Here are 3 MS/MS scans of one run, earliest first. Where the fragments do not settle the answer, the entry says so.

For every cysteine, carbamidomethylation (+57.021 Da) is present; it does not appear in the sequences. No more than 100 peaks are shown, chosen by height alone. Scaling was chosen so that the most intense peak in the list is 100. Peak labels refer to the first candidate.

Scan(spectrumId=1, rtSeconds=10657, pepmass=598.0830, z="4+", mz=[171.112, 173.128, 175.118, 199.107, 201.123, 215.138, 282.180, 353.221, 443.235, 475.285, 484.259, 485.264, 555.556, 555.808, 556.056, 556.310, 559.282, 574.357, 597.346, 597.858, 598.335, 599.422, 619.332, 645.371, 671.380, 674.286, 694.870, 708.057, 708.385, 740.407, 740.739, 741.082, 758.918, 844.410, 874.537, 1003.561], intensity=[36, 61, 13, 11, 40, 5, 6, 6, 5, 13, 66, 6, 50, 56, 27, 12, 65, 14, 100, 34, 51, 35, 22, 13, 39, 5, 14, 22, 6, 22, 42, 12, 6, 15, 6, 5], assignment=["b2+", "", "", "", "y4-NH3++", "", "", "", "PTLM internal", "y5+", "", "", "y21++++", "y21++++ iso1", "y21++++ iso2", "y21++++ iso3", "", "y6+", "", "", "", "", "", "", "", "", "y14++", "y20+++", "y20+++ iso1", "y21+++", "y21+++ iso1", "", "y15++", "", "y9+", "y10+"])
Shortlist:
1. GIPTLMLFKN[Deamidated]GNVEATKVGALSK, more likely than not
2. GIPTLMLFKNGN[Deamidated]VEATKVGALSK, less likely
The doubt is over which residue is modified.

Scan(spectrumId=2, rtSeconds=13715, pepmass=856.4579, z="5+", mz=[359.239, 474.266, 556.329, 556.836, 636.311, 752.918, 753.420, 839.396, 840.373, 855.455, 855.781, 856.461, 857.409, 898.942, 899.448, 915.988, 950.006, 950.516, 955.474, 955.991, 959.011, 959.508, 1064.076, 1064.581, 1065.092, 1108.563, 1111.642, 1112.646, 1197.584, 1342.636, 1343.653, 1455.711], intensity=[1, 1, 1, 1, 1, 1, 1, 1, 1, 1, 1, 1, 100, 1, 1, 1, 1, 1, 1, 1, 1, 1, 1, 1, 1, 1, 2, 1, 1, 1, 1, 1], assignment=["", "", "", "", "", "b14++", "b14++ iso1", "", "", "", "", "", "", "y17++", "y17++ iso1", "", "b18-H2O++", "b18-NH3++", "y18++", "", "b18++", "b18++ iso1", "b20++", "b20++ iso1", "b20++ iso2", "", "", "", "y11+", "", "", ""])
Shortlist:
1. IRGAGLDVFVHEPLPIDSPLLQLDNVVATPHIGSATEETR at M+1, about even

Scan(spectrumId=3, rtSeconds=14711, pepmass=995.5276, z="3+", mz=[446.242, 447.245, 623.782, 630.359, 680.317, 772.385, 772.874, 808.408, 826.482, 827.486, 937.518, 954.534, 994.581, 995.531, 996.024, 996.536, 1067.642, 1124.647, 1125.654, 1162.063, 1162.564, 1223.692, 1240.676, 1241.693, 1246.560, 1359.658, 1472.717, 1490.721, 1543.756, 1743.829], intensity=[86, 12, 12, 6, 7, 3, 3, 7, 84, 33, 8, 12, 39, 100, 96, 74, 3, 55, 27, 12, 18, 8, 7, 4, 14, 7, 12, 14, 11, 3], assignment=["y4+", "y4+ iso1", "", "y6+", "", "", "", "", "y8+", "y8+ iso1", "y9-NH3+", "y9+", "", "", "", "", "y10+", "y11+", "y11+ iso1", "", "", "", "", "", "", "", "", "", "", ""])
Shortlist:
1. WREM[Oxidation]TQGEIDILAAEVGLQPVALPAMK at M+2, about even

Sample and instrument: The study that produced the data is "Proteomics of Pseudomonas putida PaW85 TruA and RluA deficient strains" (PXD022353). Species of origin: Pseudomonas putida KT2440. The study asks how loss of the tRNA pseudouridine synthases TruA or RluA changes the proteome of Pseudomonas putida, in relation to an elevated mutation frequency. Wild-type, truA deletion and rluA deletion strains were grown in three independent cultures each to mid-log phase and compared by label-free whole-cell proteomics. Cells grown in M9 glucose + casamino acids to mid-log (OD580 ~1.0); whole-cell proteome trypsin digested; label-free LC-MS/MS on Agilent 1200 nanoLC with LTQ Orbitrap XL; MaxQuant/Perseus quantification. Recorded for this sample: strain: PaW85 (KT2440 isogenic); material: whole cells; genotype: rluA deletion; medium: M9 glucose + casamino acids; time: mid-log phase. Enzyme used for proteolysis: trypsin. The mass spectrometer was LTQ Orbitrap XL.